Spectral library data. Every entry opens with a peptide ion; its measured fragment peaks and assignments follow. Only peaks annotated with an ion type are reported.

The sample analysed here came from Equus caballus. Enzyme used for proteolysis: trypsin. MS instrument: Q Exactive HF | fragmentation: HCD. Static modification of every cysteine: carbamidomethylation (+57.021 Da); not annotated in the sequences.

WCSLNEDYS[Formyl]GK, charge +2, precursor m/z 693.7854
147.113 5 y1
159.092 100 immonium W
173.128 4 SL-CO internal
201.124 5 SL internal
204.135 9 y2
244.092 6 NE internal
301.151 6 y3-H2O
319.122 15 a2
319.163 12 y3
343.141 9 CSL-H2O internal
347.118 18 b2
359.119 5 NED internal
361.154 3 CSL internal
416.139 4 b3-H2O
434.148 4 b3
482.225 22 y4
597.252 20 y5
708.281 4 y6-H2O
726.294 15 y6
823.307 5 y7-NH3
840.336 33 y7
953.421 17 y8
1040.453 61 y9
1183.468 7 y10-NH3
1200.485 30 y10
Confidence: fairly confident